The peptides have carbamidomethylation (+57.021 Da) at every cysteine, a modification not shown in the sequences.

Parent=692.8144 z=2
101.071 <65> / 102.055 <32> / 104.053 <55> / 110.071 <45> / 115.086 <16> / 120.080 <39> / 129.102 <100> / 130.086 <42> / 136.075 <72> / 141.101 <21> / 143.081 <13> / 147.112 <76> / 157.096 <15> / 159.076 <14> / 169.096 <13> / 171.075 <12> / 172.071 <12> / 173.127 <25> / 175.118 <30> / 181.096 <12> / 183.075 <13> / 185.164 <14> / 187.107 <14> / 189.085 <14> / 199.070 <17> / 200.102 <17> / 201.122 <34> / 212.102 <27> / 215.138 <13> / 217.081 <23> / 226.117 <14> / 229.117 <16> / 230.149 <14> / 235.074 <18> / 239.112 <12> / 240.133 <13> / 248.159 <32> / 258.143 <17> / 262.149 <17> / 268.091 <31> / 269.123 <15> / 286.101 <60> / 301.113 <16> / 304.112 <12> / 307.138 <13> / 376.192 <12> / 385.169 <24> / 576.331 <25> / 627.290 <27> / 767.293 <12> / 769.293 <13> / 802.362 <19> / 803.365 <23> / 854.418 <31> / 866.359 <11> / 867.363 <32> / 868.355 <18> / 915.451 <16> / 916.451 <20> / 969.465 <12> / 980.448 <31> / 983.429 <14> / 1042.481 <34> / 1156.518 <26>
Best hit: MPNGMYDGSALTK
Confidence: confident, 99%
Molecular formula: C58H93N15O20S2
Error: -1.5 ppm
Share of listed intensity explained: 34%
Backbone bonds with an ion: 7 of 12
Species: Sparus aurata
Matched peaks: y1 +K at 147.112; y2 +T at 248.159; y6 at 576.331; y8 +YD at 854.418; y10 +GM at 1042.481; y11 +N at 1156.518; y12^2 +P at 627.290; y1-H2O at 129.102; y1-NH3 at 130.086; y2-H2O at 230.149; int. PNG at 269.123; imm M at 104.053; imm Y at 136.075
Looks chimeric with: DTSVIVEM[Oxidation]DNSR [z=2] - y1 at 175.118; b2 at 217.081; y2 at 262.149; b3 at 304.112; y3 at 376.192; y6 at 767.293; y7 at 866.359

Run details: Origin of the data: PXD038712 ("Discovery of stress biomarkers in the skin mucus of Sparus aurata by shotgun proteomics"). The sample derives from Sparus aurata. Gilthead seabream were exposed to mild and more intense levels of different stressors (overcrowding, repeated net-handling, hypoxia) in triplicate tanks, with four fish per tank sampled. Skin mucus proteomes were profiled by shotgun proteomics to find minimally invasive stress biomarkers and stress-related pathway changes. Recorded for this sample: material: skin mucus; treatment: hypoxia. Proteolysis was carried out with trypsin. Mass spectrometer used: Q Exactive.